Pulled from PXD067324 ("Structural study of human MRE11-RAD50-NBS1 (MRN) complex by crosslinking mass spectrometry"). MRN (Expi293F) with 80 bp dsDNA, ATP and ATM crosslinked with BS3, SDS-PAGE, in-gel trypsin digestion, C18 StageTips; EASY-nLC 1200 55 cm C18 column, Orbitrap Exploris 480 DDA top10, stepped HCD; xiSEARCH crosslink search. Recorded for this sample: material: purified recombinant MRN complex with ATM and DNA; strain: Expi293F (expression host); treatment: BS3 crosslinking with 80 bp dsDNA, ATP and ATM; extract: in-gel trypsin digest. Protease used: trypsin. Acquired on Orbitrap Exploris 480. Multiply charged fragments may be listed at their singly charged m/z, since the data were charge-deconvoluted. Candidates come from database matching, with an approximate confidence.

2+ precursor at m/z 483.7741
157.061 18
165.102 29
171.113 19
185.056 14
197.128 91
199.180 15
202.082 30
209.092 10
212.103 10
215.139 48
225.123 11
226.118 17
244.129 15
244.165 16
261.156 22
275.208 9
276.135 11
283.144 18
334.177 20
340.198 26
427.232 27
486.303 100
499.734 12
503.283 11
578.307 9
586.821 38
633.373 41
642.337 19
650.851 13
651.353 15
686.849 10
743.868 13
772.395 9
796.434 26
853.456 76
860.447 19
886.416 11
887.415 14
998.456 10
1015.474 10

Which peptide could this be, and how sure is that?
LGYFPNKK (secure, 99%)

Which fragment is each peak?
171.113 = b2+, 275.208 = y2+, 334.177 = b3+, 340.198 = internal PNK, 427.232 = y7++, 486.303 = y4+, 633.373 = y5+, 796.434 = y6+, 853.456 = y7+

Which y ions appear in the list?
y2, y4, y5, y6 and y7.